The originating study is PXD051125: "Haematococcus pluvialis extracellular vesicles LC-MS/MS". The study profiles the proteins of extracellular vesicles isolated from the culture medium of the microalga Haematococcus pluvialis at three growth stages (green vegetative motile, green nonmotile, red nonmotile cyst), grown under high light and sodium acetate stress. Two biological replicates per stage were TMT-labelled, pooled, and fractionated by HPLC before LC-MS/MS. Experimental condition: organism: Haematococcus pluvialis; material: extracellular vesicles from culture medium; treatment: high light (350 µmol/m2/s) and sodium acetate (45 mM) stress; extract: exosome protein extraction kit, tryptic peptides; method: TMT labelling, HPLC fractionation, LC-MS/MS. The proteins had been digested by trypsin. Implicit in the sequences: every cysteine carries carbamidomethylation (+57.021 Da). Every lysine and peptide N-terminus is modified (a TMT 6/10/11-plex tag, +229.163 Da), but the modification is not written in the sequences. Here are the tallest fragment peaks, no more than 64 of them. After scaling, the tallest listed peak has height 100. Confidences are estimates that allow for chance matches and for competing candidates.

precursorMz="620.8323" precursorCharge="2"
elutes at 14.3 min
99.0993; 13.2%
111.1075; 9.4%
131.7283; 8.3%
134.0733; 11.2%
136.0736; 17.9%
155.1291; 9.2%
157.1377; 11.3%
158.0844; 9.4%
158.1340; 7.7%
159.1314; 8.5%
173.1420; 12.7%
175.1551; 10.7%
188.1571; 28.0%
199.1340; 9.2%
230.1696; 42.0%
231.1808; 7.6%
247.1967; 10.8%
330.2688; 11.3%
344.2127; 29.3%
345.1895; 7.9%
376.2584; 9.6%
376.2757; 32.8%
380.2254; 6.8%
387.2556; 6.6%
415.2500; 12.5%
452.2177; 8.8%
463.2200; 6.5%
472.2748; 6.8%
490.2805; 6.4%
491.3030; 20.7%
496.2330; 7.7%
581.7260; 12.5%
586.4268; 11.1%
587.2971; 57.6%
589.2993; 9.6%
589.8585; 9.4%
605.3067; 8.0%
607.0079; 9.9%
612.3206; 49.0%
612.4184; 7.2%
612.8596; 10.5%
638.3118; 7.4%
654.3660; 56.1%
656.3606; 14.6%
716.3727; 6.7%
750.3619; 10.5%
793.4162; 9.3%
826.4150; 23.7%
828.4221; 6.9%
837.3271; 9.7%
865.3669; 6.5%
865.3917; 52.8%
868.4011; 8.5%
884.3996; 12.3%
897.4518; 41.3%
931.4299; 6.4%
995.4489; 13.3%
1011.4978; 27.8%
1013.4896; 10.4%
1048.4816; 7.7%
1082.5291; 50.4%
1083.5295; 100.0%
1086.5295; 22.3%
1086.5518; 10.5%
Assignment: NAGDYDK
Probability correct: 0.98
Close rivals: none close
Chemical formula: C48[13C]8H87N11[15N]2O18
Calculated monoisotopic mass: 1239.6501 Da
Precursor mass error: -0.1 ppm
Cleavages seen: 6 of 6
Neutral mass: 1239.650 Da
Residues whose order the peaks leave open: none
Peak labels: [(136.0736, "Y immonium"), (230.1696, "tag ion"), (344.2127, "b1"), (376.2757, "y1"), (387.2556, "a2"), (415.2500, "b2"), (472.2748, "b3"), (491.3030, "y2"), (587.2971, "b4"), (612.3206, "p-NH3^2"), (654.3660, "y3"), (750.3619, "b5"), (826.4150, "y5"), (865.3917, "b6"), (897.4518, "y6")]